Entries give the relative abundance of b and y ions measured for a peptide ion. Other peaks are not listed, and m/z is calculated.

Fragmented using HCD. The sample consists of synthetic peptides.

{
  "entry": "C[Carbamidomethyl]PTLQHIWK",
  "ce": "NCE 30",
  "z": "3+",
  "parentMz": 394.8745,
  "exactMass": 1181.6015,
  "msms": [[147.113,79,"y1"],[258.091,10,"b2"],[292.171,22,"y4^2"],[333.192,100,"y2"],[359.138,19,"b3"],[369.174,16,"b6^2"],[412.742,22,"y6^2"],[446.276,43,"y3"],[463.266,32,"y7^2"],[472.222,7,"b4"],[511.793,45,"y8^2"],[583.335,46,"y4"],[600.281,14,"b5"],[711.394,37,"y5"],[737.340,14,"b6"],[824.478,23,"y6"],[925.525,30,"y7"]]
}

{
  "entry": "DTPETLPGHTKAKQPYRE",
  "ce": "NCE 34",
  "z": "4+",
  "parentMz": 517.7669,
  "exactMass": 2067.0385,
  "msms": [[148.060,3,"y1"],[217.082,21,"b2"],[282.642,12,"y4^2"],[304.162,3,"y2"],[410.719,2,"y6^2"],[419.895,8,"y10^3"],[438.902,1,"y11^3"],[446.238,2,"y7^2"],[467.225,4,"y3"],[471.253,36,"y12^3"],[502.263,1,"b14^3"],[508.948,4,"y13^3"],[510.285,5,"y8^2"],[542.630,6,"y14^3"],[560.809,14,"y9^2"],[564.278,56,"y4"],[585.644,8,"y15^3"],[617.995,38,"y16^3"],[629.339,8,"y10^2"],[657.849,8,"y11^2"],[688.862,1,"b13^2"],[692.336,9,"y5"],[706.376,100,"y12^2"],[762.918,9,"y13^2"],[813.442,25,"y14^2"],[820.431,5,"y6"],[877.963,13,"y15^2"],[891.468,7,"y7"],[1019.563,3,"y8"],[1120.611,3,"y9"]]
}

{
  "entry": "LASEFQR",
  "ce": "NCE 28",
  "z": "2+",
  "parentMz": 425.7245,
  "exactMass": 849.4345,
  "msms": [[175.119,11,"y1"],[185.128,27,"b2"],[303.178,4,"y2"],[450.246,14,"y3"],[579.289,13,"y4"],[666.321,100,"y5"],[737.358,40,"y6"]]
}

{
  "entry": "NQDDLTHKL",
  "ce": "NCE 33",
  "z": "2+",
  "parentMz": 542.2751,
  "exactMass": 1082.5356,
  "msms": [[132.102,7,"y1"],[243.109,44,"b2"],[260.197,47,"y2"],[306.197,2,"y5^2"],[358.136,9,"b3"],[363.711,4,"y6^2"],[397.256,43,"y3"],[421.224,8,"y7^2"],[473.163,8,"b4"],[485.254,13,"y8^2"],[498.303,31,"y4"],[586.247,2,"b5"],[611.388,23,"y5"],[687.294,2,"b6"],[726.414,34,"y6"],[841.441,100,"y7"],[969.500,3,"y8"]]
}

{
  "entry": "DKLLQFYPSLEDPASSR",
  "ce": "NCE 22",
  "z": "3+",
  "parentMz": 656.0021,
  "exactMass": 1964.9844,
  "msms": [[175.119,1,"y1"],[244.129,3,"b2"],[259.140,40,"y5^2"],[262.151,2,"y2"],[299.682,1,"b5^2"],[316.654,12,"y6^2"],[349.183,5,"y3"],[357.213,2,"b3"],[373.216,3,"b6^2"],[381.175,3,"y7^2"],[420.220,6,"y4"],[437.717,9,"y8^2"],[454.747,6,"b7^2"],[470.297,12,"b4"],[503.274,3,"b8^2"],[517.273,80,"y5"],[529.759,100,"y10^2"],[546.790,5,"b9^2"],[598.356,12,"b5"],[603.332,5,"b10^2"],[611.291,22,"y11^2"],[632.300,49,"y6"],[667.853,9,"b11^2"],[684.825,3,"y12^2"],[725.367,9,"b12^2"],[745.424,41,"b6"],[748.854,3,"y13^2"],[761.342,45,"y7"],[773.893,1,"b13^2"],[805.396,1,"y14^2"],[809.412,1,"b14^2"],[852.928,1,"b15^2"],[861.938,1,"y15^2"],[874.427,12,"y8"],[908.488,55,"b7"],[961.458,11,"y9"],[1005.540,1,"b8"],[1058.511,35,"y10"],[1092.572,14,"b9"],[1205.656,7,"b10"],[1221.575,1,"y11"],[1334.699,4,"b11"],[1449.726,6,"b12"]]
}

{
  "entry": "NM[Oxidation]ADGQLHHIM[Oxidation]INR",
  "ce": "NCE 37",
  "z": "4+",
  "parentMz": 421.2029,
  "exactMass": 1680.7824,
  "msms": [[175.119,64,"y1"],[262.086,24,"b2"],[289.162,73,"y2"],[312.833,4,"y7^3"],[331.686,5,"y5^2"],[333.123,4,"b3"],[350.527,3,"y8^3"],[400.216,60,"y6^2"],[402.246,100,"y3"],[448.150,4,"b4"],[450.563,7,"y11^3"],[468.745,61,"y7^2"],[474.242,3,"y12^3"],[523.254,4,"y13^3"],[525.287,15,"y8^2"],[549.281,43,"y4"],[617.827,12,"y10^2"],[662.365,34,"y5"],[675.341,9,"y11^2"],[799.424,32,"y6"],[936.483,5,"y7"]]
}

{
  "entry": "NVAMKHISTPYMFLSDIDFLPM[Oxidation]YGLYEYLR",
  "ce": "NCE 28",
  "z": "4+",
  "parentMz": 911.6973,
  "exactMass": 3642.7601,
  "msms": [[175.119,12,"y1"],[214.119,12,"b2"],[285.156,11,"b3"],[288.203,4,"y2"],[451.266,9,"y3"],[580.309,8,"y4"],[621.819,6,"b11^2"],[660.818,100,"y10^2"],[687.339,12,"b12^2"],[717.360,8,"y11^2"],[743.372,22,"y5"],[760.873,17,"b13^2"],[794.434,9,"b7"],[817.415,14,"b14^2"],[856.456,7,"y6"],[860.931,7,"b15^2"],[881.466,5,"b8"],[913.478,29,"y7"],[918.445,29,"b16^2"],[962.464,3,"y15^2"],[974.987,5,"b17^2"],[982.514,11,"b9"],[1032.500,35,"b18^2"],[1062.521,2,"y17^2"],[1076.541,38,"y8"],[1079.567,2,"b10"],[1106.034,11,"b19^2"],[1162.576,8,"b20^2"],[1223.577,7,"y9"],[1242.630,5,"b11"],[1320.629,55,"y10"],[1520.739,3,"b13"]]
}

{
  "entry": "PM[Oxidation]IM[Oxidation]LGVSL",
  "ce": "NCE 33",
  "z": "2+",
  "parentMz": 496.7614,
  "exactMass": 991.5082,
  "msms": [[132.102,100,"y1"],[219.134,73,"y2"],[245.095,13,"b2"],[358.180,13,"b3"],[505.215,43,"b4"],[618.299,13,"b5"],[675.320,25,"b6"],[748.427,21,"y7"],[774.389,7,"b7"]]
}

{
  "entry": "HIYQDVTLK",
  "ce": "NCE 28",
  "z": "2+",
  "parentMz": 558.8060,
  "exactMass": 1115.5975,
  "msms": [[147.113,17,"y1"],[251.150,61,"b2"],[260.197,12,"y2"],[329.153,1,"b5^2"],[361.245,13,"y3"],[378.687,1,"b6^2"],[414.214,5,"b3"],[429.211,7,"b7^2"],[460.313,15,"y4"],[490.277,1,"y8^2"],[542.272,3,"b4"],[575.340,5,"y5"],[657.299,18,"b5"],[703.398,8,"y6"],[756.367,11,"b6"],[857.415,15,"b7"],[866.462,100,"y7"],[970.499,5,"b8"],[979.546,29,"y8"]]
}

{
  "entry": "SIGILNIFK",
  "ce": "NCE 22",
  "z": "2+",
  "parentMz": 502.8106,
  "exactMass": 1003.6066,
  "msms": [[147.113,2,"y1"],[201.123,35,"b2"],[258.145,9,"b3"],[294.181,4,"y2"],[371.229,6,"b4"],[374.242,1,"y6^2"],[402.753,1,"y7^2"],[407.265,1,"y3"],[459.295,3,"y8^2"],[484.313,1,"b5"],[521.308,5,"y4"],[598.356,1,"b6"],[634.392,22,"y5"],[711.440,1,"b7"],[747.476,4,"y6"],[804.498,100,"y7"],[858.508,1,"b8"]]
}

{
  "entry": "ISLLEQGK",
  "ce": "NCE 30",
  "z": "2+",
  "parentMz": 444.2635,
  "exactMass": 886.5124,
  "msms": [[147.113,7,"y1"],[201.123,44,"b2"],[204.134,8,"y2"],[332.193,16,"y3"],[344.205,7,"y6^2"],[387.721,2,"y7^2"],[461.235,29,"y4"],[574.320,50,"y5"],[687.404,70,"y6"],[774.436,100,"y7"]]
}

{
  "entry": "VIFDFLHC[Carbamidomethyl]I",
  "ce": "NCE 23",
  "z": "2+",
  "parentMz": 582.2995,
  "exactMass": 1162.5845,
  "msms": [[213.160,35,"b2"],[292.133,2,"y2"],[360.228,2,"b3"],[429.191,7,"y3"],[475.255,3,"b4"],[476.223,8,"y7^2"],[516.752,1,"b8^2"],[532.765,3,"y8^2"],[542.276,5,"y4"],[689.344,9,"y5"],[804.371,15,"y6"],[872.466,1,"b7"],[951.439,100,"y7"],[1032.497,1,"b8"],[1064.523,5,"y8"]]
}

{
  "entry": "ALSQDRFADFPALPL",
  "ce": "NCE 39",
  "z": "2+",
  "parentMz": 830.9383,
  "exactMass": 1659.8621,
  "msms": [[132.102,1,"y1"],[185.128,3,"b2"],[229.155,100,"y2"],[272.160,1,"b3"],[342.239,3,"y3"],[400.219,1,"b4"],[502.743,1,"b9^2"],[510.329,1,"y5"],[515.246,1,"b5"],[576.278,1,"b10^2"],[624.804,1,"b11^2"],[671.347,4,"b6"],[818.416,1,"b7"],[889.453,2,"b8"],[1004.480,59,"b9"],[1151.548,15,"b10"],[1248.601,1,"b11"],[1319.638,10,"b12"],[1432.722,4,"b13"]]
}